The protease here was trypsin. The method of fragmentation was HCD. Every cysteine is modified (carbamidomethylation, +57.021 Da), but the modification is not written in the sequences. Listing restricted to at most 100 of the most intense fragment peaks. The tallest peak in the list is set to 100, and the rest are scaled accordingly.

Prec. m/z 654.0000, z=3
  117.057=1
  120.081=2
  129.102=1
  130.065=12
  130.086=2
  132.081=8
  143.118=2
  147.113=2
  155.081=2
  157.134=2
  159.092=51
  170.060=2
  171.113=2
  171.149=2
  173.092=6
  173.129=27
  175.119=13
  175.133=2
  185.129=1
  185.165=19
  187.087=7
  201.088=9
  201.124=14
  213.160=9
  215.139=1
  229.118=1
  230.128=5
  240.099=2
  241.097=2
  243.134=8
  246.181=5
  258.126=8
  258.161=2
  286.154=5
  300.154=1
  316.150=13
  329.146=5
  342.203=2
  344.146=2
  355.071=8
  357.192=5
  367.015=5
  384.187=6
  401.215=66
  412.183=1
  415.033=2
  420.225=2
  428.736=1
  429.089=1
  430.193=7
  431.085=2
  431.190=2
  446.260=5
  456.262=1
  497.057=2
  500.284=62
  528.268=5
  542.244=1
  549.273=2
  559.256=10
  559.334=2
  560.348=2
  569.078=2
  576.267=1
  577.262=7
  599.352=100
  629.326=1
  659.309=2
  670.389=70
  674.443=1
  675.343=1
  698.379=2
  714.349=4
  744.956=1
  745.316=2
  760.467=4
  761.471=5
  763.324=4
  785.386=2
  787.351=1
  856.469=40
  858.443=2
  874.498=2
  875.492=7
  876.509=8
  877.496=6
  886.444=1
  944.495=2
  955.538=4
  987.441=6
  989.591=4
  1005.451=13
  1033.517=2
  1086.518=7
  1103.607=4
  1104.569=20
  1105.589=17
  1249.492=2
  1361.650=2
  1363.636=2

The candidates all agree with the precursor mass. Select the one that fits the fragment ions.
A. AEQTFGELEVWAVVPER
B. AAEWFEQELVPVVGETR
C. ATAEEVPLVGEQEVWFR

AEQTFGELEVWAVVPER, candidate A. Looking at matched b and y ions, we get 15 for A, 1 for B and 2 for C.

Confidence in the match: almost certain
Identified fragments:
* 120.081 = imm. F
* 143.118 = AV-CO internal
* 159.092 = imm. W
* 171.113 = AV internal
* 173.092 = a2
* 175.119 = y1
* 201.088 = b2
* 201.124 = EV-CO internal
* 215.139 = EL-CO internal
* 229.118 = EV internal
* 230.128 = WA-CO internal
* 243.134 = EL internal
* 258.126 = WA internal
* 286.154 = y2-H2O
* 300.154 = GEL internal
* 329.146 = b3
* 342.203 = LEV internal
* 357.192 = VWA internal
* 384.187 = y3-NH3
* 401.215 = y3
* 412.183 = b4-H2O
* 420.225 = y7-NH3^2
* 428.736 = y7^2
* 430.193 = b4
* 456.262 = VWAV internal
* 500.284 = y4
* 559.256 = b5-H2O
* 577.262 = b5
* 599.352 = y5
* 670.389 = y6
* 745.316 = b7-H2O
* 763.324 = b7
* 856.469 = y7
* 955.538 = y8
* 987.441 = b9-H2O
* 1005.451 = b9
* 1086.518 = b10-H2O
* 1361.650 = b12